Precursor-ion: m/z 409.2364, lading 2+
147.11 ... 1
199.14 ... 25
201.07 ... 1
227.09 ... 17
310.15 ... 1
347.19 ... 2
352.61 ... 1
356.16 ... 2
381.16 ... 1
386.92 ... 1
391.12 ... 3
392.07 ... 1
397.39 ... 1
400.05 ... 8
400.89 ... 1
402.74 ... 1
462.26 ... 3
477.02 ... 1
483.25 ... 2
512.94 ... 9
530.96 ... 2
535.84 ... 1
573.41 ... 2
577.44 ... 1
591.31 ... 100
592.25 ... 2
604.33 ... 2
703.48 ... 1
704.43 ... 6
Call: LIEDSIK (very high)
PTMs: none
Formula: C36H64N8O13
Calculated monoisotopic mass: 816.4593 Da
Error: -1.3 ppm
Explained intensity: 78%
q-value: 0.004
Protein match: 3-methyl-2-oxobutanoate hydroxymethyltransferase (panB, P52996)
Protein positions: 163-169
Protein's organism: Bacillus subtilis
Observed mass: 816.458 Da
Explained peaks:
147.11 ... 1 = ?
199.14 ... 25 = a2
201.07 ... 1 = ?
227.09 ... 17 = b2
310.15 ... 1 = ?
347.19 ... 2 = y3
352.61 ... 1 = ?
356.16 ... 2 = ?
381.16 ... 1 = ?
386.92 ... 1 = ?
391.12 ... 3 = ?
392.07 ... 1 = ?
397.39 ... 1 = ?
400.05 ... 8 = ?
400.89 ... 1 = ?
402.74 ... 1 = ?
462.26 ... 3 = y4
477.02 ... 1 = ?
483.25 ... 2 = ?
512.94 ... 9 = ?
530.96 ... 2 = ?
535.84 ... 1 = ?
573.41 ... 2 = y5-18
577.44 ... 1 = ?
591.31 ... 100 = y5
592.25 ... 2 = y5 M+1
604.33 ... 2 = ?
703.48 ... 1 = ?
704.43 ... 6 = y6

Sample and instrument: The specimen is from Bacillus subtilis subsp. subtilis str. 168. Recorded for this sample: strain: 168 trp+; material: cells (intracellular proteins); extract: Lys-C digest; method: LTQ Orbitrap Elite, CID. How were the ions fragmented? By CID. Fragments were measured at unit resolution, so match them within 0.5 m/z.